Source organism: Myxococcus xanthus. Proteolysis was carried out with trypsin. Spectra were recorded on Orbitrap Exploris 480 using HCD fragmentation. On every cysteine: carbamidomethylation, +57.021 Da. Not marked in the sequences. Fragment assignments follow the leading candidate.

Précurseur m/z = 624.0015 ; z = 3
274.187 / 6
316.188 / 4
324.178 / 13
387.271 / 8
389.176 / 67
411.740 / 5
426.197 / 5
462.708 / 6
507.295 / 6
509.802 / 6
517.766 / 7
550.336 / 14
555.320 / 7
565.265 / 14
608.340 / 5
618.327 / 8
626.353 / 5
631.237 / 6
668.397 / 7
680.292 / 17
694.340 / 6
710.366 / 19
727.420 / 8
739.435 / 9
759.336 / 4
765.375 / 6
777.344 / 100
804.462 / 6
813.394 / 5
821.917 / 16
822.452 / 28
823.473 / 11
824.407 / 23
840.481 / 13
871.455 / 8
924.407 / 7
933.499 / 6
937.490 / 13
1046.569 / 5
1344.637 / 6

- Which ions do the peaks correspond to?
  274.187 -> y2 +VR; 387.271 -> y3 +L; 550.336 -> y4 +Y; 710.366 -> y5 +C; 824.407 -> y6 +N; 937.490 -> y7 +L; 1344.637 -> y10 +DYE; 765.375 -> y12(2+) +GK; 821.917 -> y13(2+) +L; 871.455 -> y14(2+) +V; 804.462 -> b7; 933.499 -> b8 +E; 813.394 -> y13-17(2+); 618.327 -> parent-17(3+)

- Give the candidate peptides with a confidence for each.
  {"KVLGKDYELNCYLVR": "99%"}

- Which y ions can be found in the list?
  y2, y3, y4, y5, y6, y7, y10, y12, y13 and y14.

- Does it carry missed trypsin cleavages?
  2, namely after K1 and K5.